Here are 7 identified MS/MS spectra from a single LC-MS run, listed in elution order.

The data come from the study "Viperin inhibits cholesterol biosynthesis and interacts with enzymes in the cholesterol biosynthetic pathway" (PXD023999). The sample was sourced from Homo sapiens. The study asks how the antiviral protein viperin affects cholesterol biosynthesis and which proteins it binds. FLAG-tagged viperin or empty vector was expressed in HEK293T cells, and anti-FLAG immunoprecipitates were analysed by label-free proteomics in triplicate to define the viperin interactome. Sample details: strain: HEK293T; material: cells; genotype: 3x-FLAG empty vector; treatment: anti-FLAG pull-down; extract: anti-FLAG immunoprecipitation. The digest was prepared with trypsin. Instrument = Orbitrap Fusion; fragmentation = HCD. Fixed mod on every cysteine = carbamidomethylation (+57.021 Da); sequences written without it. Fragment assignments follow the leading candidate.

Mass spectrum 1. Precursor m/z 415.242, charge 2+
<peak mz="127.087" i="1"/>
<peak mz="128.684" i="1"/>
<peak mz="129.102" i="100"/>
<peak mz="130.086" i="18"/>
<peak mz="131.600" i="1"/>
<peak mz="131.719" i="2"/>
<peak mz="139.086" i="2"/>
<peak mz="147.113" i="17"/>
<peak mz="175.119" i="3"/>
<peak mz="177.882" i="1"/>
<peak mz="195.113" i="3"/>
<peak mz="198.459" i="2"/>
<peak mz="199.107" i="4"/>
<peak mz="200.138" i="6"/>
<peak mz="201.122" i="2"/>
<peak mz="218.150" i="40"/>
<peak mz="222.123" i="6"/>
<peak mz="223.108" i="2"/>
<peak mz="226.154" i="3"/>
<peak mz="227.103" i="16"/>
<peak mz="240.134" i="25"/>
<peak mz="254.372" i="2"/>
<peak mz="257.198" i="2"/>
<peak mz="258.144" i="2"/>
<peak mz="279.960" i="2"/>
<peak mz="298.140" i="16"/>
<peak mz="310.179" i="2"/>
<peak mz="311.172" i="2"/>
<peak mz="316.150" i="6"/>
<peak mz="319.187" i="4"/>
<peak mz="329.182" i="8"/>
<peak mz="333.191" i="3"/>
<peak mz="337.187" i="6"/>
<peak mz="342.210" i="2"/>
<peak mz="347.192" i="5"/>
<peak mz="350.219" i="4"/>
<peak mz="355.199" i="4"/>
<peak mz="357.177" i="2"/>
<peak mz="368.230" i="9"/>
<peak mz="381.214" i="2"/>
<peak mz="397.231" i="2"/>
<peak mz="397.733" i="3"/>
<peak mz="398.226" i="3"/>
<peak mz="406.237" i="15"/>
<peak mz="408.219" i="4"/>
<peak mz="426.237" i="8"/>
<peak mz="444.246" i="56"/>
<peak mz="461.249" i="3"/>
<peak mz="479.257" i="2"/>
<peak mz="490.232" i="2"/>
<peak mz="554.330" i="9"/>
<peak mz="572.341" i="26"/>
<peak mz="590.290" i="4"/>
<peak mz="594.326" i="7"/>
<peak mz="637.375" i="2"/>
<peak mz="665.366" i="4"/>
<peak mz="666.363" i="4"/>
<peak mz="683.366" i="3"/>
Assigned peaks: y(1) +K = 147.113; y(2) +A = 218.150; y(3) +E = 347.192; y(4) +P = 444.246; y(5) +K = 572.341; b(2) +EK = 258.144; b(6) = 683.366; y(1)-H2O = 129.102; y(1)-NH3 = 130.086; y(2)-H2O = 200.138; y(2)-NH3 = 201.122; y(3)-H2O = 329.182; y(4)-H2O = 426.237; y(5)-H2O = 554.330; y(6)-NH3²⁺ = 342.210; b(2)-H2O = 240.134; b(3)-H2O = 368.230; b(5)-H2O = 594.326; b(6)-H2O = 665.366; p-H2O²⁺ = 406.237; internal-PE-CO = 199.107; internal-KP = 226.154; internal-PE = 227.103; internal-KK = 257.198; internal-PEA = 298.140; internal-KPE-H2O = 337.187; internal-KPE = 355.199
Putative IDs:
1. EKKPEAK | very likely, 85%
PTMs: none; Chemical formula: C36H64N10O12; Order not shown by the fragments: E1-K2

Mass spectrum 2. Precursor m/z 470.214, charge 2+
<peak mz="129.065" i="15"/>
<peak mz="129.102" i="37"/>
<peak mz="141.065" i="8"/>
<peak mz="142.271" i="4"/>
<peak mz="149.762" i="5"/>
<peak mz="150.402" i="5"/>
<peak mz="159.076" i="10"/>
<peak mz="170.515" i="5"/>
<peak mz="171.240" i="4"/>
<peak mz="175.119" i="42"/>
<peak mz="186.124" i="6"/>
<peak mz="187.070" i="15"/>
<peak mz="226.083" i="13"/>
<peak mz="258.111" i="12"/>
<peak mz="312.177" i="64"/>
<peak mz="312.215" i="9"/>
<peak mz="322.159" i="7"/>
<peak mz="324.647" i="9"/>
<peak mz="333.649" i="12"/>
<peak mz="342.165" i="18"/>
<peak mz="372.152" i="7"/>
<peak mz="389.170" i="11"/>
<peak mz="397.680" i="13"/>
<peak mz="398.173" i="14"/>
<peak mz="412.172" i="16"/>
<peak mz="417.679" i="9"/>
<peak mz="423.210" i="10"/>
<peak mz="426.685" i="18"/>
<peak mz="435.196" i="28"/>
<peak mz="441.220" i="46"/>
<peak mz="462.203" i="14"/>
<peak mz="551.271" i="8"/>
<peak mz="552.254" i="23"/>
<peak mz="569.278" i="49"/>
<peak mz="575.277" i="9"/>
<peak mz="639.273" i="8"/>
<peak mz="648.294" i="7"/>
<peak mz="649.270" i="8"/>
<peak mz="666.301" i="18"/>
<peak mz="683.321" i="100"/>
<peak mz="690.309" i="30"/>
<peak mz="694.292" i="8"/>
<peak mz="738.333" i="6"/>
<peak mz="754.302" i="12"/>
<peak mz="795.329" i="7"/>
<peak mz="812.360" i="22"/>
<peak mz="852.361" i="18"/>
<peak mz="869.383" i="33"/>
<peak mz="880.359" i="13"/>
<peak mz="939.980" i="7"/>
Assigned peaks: y(1) +R = 175.119; y(2) +M[Oxidation] = 322.159; y(4) +TE = 552.254; y(5) +S = 639.273; y(6) +D = 754.302; b(2) +GK = 186.124; y(5)-CH4SO = 575.277; y(6)-CH4SO = 690.309
Putative IDs:
1. GKDSTEM[Oxidation]R | very likely, 90%
PTMs: oxidation on M7; Chemical formula: C35H62N12O16S; Order not shown by the fragments: G1-K2, T5-E6
Looks chimeric with: AGENQEHR, charge 2, m/z 470.71; its peaks: b(2) = 129.065; y(2) = 312.177; b(4) = 372.152; y(3) = 441.220; y(4) = 569.278; y(5) = 683.321; y(6) = 812.360; y(7) = 869.383

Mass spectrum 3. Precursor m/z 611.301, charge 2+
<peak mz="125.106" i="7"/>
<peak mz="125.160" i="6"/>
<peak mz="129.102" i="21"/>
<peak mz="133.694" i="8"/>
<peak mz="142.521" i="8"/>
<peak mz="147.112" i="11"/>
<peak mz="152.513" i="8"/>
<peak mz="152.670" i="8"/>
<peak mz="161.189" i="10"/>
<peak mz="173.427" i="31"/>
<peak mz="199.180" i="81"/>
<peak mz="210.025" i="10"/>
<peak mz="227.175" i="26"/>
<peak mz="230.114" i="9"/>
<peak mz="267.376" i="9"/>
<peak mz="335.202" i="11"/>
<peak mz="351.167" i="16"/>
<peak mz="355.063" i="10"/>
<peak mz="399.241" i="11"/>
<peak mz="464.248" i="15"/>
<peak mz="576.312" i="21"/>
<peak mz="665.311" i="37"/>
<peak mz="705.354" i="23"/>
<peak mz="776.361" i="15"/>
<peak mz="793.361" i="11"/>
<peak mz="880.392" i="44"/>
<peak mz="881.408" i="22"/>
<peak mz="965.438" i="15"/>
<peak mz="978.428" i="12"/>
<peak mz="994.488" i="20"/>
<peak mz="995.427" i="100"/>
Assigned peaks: y(1) +K = 147.112; y(6) = 665.311; y(7) +Q = 793.361; y(8) +S = 880.392; y(9) +D = 995.427; b(2) +LL = 227.175; y(1)-H2O = 129.102; a(2) = 199.180; internal-QT = 230.114
Putative IDs:
1. LLDSQSDQTSK | near certain, 99%
PTMs: none; Chemical formula: C49H84N14O22; Order not shown by the fragments: S6-S10

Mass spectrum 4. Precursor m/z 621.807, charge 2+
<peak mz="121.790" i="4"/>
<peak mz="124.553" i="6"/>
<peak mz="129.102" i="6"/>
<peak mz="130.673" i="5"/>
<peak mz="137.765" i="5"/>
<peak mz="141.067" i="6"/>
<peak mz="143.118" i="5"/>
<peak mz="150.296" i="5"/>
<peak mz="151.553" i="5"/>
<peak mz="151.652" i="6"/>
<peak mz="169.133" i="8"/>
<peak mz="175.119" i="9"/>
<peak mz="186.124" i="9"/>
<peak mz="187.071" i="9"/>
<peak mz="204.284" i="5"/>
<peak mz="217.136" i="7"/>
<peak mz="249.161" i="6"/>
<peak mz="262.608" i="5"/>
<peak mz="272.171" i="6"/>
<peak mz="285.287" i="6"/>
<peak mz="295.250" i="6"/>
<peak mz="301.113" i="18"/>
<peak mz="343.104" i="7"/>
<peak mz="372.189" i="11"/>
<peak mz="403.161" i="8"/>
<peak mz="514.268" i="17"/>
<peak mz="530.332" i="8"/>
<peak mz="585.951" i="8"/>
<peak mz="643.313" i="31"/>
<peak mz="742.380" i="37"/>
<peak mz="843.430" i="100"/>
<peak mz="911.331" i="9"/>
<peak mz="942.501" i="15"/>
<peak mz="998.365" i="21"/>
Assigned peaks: y(1) +R = 175.119; y(2) +P = 272.171; y(4) +NQ = 514.268; y(5) +E = 643.313; y(6) +V = 742.380; y(7) +T = 843.430; y(8) +V = 942.501; b(2) +GE = 187.071; b(3) +N = 301.113
Putative IDs:
1. GENVTVENQPR | near certain, 99%
PTMs: none; Chemical formula: C50H83N17O20; Order not shown by the fragments: G1-E2, N8-Q9

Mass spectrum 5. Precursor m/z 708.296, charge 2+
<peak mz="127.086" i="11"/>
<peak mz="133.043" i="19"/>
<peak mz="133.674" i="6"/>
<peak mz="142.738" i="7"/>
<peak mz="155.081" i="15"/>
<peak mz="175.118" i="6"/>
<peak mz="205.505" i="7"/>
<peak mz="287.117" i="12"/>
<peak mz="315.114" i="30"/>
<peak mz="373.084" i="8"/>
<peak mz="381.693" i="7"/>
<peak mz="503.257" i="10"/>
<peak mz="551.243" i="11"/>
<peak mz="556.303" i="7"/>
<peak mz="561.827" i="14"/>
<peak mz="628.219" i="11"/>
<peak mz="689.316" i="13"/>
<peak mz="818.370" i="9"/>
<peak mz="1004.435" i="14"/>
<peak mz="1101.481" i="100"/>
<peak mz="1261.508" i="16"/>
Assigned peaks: y(1) +R = 175.118; y(5) = 503.257; y(7) +GE = 689.316; y(8) +E = 818.370; y(10) +GE = 1004.435; y(11) +P = 1101.481; y(11)²⁺ = 551.243; y(12) +C = 1261.508; b(2) +GP = 155.081; b(3) +C = 315.114; a(2) = 127.086; a(3) = 287.117; imm C(cam) = 133.043
Putative IDs:
1. GPCPGEEGEGVGDR | near certain, 99%
PTMs: only the fixed ones; Chemical formula: C55H86N18O24S; Order not shown by the fragments: G1-P2, G5-E6, G8-E9, G10-D13

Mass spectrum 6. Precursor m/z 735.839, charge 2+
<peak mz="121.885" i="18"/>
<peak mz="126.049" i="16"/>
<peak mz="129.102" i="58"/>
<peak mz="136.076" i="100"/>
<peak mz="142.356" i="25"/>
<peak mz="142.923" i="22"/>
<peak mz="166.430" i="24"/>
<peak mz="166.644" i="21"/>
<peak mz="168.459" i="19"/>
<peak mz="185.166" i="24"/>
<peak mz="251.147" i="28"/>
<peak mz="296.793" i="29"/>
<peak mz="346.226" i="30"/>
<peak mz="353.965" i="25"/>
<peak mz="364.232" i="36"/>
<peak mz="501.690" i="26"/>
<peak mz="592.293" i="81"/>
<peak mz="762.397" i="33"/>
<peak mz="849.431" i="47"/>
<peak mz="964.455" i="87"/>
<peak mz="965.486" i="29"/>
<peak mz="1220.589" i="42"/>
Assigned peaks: y(6) = 592.293; y(8) +GI = 762.397; y(9) +S = 849.431; y(10) +D = 964.455; y(1)-H2O = 129.102; imm Y = 136.076
Putative IDs:
1. YSGAQDSGIGSDSVK | very likely, 90%
PTMs: none; Chemical formula: C60H95N17O26; Order not shown by the fragments: Y1-Q5, G8-I9, G10-K15

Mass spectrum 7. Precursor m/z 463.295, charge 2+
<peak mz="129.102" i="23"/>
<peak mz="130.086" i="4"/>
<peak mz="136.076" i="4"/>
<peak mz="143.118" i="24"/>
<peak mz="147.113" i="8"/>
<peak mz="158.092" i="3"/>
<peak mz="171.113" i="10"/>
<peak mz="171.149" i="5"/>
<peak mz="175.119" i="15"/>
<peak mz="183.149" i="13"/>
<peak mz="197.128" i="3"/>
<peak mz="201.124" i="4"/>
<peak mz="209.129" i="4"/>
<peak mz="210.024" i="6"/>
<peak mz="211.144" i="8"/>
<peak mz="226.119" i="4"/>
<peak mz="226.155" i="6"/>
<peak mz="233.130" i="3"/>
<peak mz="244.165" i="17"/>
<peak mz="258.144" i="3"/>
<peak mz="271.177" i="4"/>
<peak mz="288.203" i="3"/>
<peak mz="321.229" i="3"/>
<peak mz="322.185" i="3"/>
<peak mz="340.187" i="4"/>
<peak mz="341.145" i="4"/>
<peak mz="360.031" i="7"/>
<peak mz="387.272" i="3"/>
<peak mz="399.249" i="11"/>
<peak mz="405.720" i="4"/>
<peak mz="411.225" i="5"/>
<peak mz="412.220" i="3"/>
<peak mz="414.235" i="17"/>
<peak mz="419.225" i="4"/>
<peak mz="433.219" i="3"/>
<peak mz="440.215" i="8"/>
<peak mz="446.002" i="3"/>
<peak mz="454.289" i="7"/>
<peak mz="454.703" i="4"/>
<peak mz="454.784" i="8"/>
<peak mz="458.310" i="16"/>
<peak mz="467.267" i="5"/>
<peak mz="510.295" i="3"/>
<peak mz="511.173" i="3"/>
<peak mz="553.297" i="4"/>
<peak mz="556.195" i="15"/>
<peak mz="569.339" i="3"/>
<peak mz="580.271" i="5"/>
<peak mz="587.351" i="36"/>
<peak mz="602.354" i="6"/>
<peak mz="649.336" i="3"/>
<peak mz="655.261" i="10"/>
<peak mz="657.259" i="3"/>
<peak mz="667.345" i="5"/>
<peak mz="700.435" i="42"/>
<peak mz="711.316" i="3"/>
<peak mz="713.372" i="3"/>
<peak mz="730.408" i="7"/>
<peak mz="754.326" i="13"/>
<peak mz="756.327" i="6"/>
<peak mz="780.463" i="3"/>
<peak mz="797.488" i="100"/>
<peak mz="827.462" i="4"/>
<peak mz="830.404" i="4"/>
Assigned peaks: y(1) +R = 175.119; y(2) +L = 288.203; y(3) +V = 387.272; y(4) +A = 458.310; y(5) +E = 587.351; y(6) +L = 700.435; y(7) +P = 797.488; y(7)²⁺ = 399.249; b(2) +KP = 226.155; y(1)-NH3 = 158.092; y(2)-NH3 = 271.177; y(5)-H2O = 569.339; y(7)-NH3 = 780.463; b(2)-NH3 = 209.129; b(3)-H2O = 321.229; p-H2O²⁺ = 454.289; p-NH3²⁺ = 454.784; internal-AV-CO = 143.118; internal-AV = 171.113; internal-PL-CO = 183.149; internal-PL = 211.144; internal-PLE = 340.187; internal-PLEA = 411.225; internal-PLEAV = 510.295
Putative IDs:
1. KPLEAVLR | near certain, 99%
PTMs: none; Chemical formula: C42H76N12O11; Order not shown by the fragments: none